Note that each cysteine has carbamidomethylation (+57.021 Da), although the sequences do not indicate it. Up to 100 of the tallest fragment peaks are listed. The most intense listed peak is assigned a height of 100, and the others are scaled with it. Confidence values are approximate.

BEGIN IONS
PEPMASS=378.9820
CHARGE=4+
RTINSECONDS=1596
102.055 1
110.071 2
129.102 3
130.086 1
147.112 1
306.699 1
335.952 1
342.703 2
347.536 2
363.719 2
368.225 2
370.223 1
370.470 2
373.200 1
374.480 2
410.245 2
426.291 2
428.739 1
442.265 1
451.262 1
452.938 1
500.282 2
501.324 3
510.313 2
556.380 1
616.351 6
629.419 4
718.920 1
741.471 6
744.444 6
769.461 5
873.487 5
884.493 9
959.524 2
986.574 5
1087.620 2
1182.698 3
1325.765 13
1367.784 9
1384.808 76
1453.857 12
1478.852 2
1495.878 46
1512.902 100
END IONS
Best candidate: RLRTLEDRGIRK
Confidence: high
PTMs: none
Chemical formula: C63H117N25O18
Calculated monoisotopic mass: 1511.9008 Da
Precursor error: -1.3 ppm
Matched intensity: 45%
Backbone bonds with an ion: 8 of 11
Protein match: Nucleolar protein 58 (NOP58, Q9Y2X3)
Protein's organism: Homo sapiens
Stretches of unproven order: L2-R3, G9-R11
Ion assignments: prec = 1512.902; b7 = 884.493; a6 = 741.471; y6 = 744.444; y7 = 873.487; b6 = 769.461; y8 = 986.574; y5 = 629.419; y1-H2O = 129.102; y9 = 1087.620; prec-H2O^4+ = 374.480; b8^3+ = 347.536; b4-NH3 = 510.313; b3 = 426.291; y6-H2O^2+ = 363.719; y1 = 147.112; y11^3+ = 452.938; E immonium = 102.055; y1-NH3 = 130.086; y5-NH3^2+ = 306.699

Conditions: The sample derives from Homo sapiens. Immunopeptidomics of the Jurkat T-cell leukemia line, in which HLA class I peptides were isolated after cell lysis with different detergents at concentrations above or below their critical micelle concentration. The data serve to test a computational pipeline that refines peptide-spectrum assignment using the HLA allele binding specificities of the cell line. Prep note: protease digestion skipped. Analysis was carried out on Orbitrap Fusion Lumos.